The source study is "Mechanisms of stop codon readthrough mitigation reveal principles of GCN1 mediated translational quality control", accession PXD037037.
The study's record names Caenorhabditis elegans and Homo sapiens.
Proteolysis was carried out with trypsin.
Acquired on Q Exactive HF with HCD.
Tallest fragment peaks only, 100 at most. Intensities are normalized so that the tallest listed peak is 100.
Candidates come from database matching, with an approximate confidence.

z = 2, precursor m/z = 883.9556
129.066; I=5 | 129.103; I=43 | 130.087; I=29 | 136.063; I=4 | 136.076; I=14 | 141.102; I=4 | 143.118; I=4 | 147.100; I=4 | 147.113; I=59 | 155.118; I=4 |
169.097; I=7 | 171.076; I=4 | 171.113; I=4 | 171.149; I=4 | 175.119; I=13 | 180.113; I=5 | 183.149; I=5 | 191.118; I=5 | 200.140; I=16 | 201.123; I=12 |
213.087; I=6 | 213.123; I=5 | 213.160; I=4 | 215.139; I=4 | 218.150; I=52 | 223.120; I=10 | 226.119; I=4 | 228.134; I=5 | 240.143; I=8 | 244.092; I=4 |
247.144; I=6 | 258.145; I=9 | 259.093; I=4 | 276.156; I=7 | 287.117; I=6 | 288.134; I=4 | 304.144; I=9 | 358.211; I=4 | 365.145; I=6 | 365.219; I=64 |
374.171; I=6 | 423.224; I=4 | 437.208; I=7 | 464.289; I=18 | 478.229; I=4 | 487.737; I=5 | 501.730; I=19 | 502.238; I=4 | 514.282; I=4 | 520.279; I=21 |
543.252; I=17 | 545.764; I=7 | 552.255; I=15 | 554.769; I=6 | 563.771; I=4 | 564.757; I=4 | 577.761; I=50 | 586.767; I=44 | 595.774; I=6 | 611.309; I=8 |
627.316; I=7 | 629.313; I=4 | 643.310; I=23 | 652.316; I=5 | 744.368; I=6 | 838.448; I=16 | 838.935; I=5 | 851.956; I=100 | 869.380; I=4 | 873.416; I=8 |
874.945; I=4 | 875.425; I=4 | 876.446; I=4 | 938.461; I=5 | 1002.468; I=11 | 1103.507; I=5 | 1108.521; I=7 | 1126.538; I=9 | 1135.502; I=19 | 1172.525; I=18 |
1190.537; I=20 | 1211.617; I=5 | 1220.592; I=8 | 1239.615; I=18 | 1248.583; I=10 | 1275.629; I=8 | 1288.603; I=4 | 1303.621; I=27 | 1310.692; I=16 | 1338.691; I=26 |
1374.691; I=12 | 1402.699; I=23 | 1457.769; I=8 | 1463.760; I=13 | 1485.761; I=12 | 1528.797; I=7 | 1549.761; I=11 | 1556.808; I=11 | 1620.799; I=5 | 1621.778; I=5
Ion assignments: y1 at 147.113 | y2 at 218.150 | y3 at 365.219 | y4 at 464.289 | y11++ at 627.316 | y13 at 1463.760 | b2 at 304.144 | b4 at 514.282 | b6 at 744.368 | b7 at 873.416 | b7++ at 437.208 | b8 at 1002.468 | b8++ at 501.730 | b9 at 1103.507 | b9++ at 552.255 | b10 at 1190.537 | b10++ at 595.774 | b11 at 1303.621 | b11++ at 652.316 | b12 at 1402.699 | b13 at 1549.761 | b14 at 1620.799 | y1-H2O at 129.103 | y1-NH3 at 130.087 | y2-H2O at 200.140 | y2-NH3 at 201.123 | b2-NH3 at 287.117 | b8-CH4SO at 938.461 | b9-H2O++ at 543.252 | b10-CH4SO at 1126.538 | b10-H2O at 1172.525 | b10-H2O++ at 586.767 | b11-CH4SO at 1239.615 | b11-H2O++ at 643.310 | b12-CH4SO at 1338.691 | b13-CH4SO at 1485.761 | a11 at 1275.629 | a12 at 1374.691 | precursor-CH4SO++ at 851.956 | precursor-H2O++ at 874.945 | int LV at 213.160 | int LT at 215.139 | int VF at 247.144 | int EE at 259.093
Top hit: M(+15.99)RPLTEEETSLVFAK, high, 99%
PTMs: oxidation on M1
Molecular formula: C77H127N19O26S
Calculated mass: 1765.8920 Da
Precursor mass error: +2.6 ppm
Matched intensity: 66%
Bond coverage: 11 of 14
From protein: 60S ribosome subunit biogenesis protein NIP7 homolog (C43E11.9, P91154)
Residues: 1-15
Measured neutral mass: 1765.897 Da
Residues the ladder does not order: M1-R2, P3-L4, T5-E6